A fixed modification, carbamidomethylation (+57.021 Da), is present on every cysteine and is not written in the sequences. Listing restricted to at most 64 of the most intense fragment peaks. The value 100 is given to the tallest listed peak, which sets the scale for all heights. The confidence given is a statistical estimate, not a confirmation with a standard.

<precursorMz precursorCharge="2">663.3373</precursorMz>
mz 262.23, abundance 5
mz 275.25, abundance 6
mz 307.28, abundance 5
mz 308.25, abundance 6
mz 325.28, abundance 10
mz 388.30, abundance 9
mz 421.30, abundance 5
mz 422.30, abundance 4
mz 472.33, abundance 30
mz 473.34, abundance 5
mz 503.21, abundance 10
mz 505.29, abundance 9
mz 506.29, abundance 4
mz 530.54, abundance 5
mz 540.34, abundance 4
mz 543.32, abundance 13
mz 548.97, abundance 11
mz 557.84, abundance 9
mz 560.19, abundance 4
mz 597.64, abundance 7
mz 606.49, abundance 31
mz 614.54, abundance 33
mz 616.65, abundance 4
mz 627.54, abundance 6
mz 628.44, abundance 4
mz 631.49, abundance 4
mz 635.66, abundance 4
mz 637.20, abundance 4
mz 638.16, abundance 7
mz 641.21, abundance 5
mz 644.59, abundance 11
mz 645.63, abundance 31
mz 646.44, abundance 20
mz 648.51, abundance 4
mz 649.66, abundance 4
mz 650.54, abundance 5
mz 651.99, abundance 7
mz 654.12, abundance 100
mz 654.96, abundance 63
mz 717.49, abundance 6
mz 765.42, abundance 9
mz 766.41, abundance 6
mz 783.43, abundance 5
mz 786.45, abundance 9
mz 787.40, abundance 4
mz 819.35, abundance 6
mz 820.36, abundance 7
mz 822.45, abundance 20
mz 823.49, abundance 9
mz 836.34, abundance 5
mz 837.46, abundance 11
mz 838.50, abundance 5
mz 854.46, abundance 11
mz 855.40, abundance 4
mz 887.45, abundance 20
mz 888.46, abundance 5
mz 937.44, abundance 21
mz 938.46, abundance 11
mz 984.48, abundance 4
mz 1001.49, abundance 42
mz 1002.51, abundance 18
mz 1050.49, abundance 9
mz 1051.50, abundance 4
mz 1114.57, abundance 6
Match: NPINTDQAPIDK
Match confidence: 99%
Close rivals: none
Chemical formula: C56H92N16O21; Monoisotopic mass: 1324.6623 Da; Error: -1.7 ppm; Share of listed intensity explained: 52%; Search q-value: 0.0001; Protein: Ras-related protein Rab-14 (CGI_10018074, K1QC78); Observed mass: 1324.660 Da; Order taken from the database: D6-Q7, P9-I10, D11-K12
Explained peaks: [(262.23, "y2"), (472.33, "y4"), (543.32, "y5"), (786.45, "y7"), (887.45, "y8"), (1001.49, "y9"), (1114.57, "y10"), (557.84, "y10^2"), (606.49, "y11^2"), (325.28, "b3"), (540.34, "b5"), (783.43, "b7"), (854.46, "b8"), (984.48, "y9-17"), (548.97, "y10-18^2"), (307.28, "b3-18"), (308.25, "b3-17"), (421.30, "b4-18"), (765.42, "b7-18"), (836.34, "b8-18"), (837.46, "b8-17"), (654.12, "precursor-18^2"), (473.34, "y4 iso1"), (787.40, "y7 iso1"), (838.50, "b8-17 iso1"), (855.40, "b8 iso1"), (888.46, "y8 iso1"), (1002.51, "y9 iso1")]

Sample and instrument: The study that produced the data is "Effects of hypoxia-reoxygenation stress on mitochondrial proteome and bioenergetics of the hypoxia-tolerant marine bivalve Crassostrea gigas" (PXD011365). The sample was sourced from Magallana gigas. Experimental condition: material: gill mitochondria; extract: phosphoprotein-enriched mitochondrial proteins. The digestion used trypsin. Which fragmentation method? CID. The fragment scans are low resolution (about ±0.5 m/z).